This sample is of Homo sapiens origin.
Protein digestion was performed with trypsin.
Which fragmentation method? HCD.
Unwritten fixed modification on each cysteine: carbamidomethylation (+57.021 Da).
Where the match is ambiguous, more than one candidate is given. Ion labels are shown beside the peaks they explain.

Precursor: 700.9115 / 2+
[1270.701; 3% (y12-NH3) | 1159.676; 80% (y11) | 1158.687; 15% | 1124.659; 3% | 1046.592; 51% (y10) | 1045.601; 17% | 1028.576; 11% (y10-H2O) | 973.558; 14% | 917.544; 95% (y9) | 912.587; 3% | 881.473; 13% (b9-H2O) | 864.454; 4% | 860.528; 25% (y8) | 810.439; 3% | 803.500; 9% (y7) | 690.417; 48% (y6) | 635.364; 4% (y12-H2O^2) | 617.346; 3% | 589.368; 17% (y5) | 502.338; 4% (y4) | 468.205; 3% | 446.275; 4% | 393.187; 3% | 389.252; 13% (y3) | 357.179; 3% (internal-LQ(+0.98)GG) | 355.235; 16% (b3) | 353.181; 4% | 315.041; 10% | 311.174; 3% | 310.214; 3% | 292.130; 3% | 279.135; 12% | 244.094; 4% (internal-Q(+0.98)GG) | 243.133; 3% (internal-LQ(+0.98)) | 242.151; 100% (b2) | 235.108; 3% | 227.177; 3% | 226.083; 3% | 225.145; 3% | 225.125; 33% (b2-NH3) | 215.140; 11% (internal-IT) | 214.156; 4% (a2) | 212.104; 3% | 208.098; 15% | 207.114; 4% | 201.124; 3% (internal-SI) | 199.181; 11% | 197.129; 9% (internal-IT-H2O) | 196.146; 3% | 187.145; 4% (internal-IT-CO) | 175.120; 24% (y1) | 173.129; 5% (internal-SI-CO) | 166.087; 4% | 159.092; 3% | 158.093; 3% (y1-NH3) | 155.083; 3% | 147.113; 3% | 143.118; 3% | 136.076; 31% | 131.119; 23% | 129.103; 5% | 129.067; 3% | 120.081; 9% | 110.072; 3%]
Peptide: IQLQ(+0.98)GGITSITLR
Conf.: confident
Lower-ranked matches: -
PTMs: deamidation on Q4
Elemental formula: C61H109N17O20
Precursor error: +3.5 ppm
Explained intensity: 71%
Bonds covered: 10 of 12
Order not shown by the fragments: I1-Q2, T11-L12